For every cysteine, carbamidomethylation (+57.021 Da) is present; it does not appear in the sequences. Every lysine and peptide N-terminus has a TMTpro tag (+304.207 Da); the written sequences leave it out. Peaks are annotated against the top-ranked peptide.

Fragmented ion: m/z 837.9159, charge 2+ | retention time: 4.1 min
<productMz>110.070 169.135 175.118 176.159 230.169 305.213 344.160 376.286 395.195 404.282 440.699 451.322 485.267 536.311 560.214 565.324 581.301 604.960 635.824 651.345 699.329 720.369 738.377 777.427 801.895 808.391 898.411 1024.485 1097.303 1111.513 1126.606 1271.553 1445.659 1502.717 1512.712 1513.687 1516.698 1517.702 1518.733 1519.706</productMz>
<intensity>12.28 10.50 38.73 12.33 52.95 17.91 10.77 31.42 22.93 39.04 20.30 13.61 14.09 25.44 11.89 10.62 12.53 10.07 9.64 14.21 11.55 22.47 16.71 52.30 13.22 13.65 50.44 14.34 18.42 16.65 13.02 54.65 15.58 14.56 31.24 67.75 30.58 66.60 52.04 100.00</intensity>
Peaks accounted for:
* 175.118 = y1 +R
* 581.301 = y5
* 777.427 = y7 +PV
* 1024.485 = y9 +SC
* 1111.513 = y10 +S
* 1271.553 = y11 +C
* 404.282 = b1 +V
* 651.345 = b3 +CS
* 738.377 = b4 +S
* 898.411 = b5 +C
* 720.369 = b4-H2O
* 376.286 = a1
* 536.311 = a2
* 305.213 = whole tag
Candidates, best first: {"VCSSCPVGTFTR": "firm"}
Intensity explained: 38%
Bond coverage: 7 of 11
Order taken from the database: P6-V7, G8-T11

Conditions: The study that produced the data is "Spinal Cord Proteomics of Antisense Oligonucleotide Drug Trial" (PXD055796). The biological material was derived from Homo sapiens. Experimental condition: run type: fraction series; material: spinal cord tissue; extract: high-pH reversed-phase peptide fraction; fraction: 86. Digestion: trypsin. Mass spectrometer Orbitrap Astral, fragmentation HCD.